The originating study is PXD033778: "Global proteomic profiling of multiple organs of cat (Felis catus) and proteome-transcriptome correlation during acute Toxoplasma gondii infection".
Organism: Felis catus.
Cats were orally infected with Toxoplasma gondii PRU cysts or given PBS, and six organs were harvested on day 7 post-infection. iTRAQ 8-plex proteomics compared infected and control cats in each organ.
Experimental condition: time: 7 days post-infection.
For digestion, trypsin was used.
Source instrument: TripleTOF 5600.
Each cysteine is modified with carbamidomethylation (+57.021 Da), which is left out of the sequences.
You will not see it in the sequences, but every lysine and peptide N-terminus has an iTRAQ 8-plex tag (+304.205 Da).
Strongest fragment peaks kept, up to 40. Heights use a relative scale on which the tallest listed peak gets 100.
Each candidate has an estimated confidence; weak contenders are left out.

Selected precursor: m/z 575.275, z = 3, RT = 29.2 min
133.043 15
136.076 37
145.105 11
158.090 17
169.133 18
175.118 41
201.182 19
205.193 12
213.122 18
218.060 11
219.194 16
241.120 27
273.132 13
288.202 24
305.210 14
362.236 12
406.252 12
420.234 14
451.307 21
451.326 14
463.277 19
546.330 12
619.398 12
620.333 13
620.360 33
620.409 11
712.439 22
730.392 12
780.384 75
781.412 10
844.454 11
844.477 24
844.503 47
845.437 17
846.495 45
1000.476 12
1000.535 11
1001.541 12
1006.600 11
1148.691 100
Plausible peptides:
- TGTCGYCGLQFR (confidence 90%)
Calculated mass: 1722.8125 Da
Matched intensity: 30%
Cleavages seen: 5 of 11
From protein: NADH dehydrogenase [ubiquinone] iron-sulfur protein 6, mitochondrial (NDUFS6, A0ABI7VNU6)
Protein's organism: Felis catus
Precursor neutral mass: 1722.803 Da
Order taken from the database: T1-G2, T3-C4, G5-Y6, G8-F11
Peak identities:
780.384	y6+
175.118	y1+
136.076	Imm-Y
620.360	y5+
463.277	b2+
158.090	y1-NH3+
133.043	Imm-C(cam)
546.330	b3-H2O+
1000.476	y8+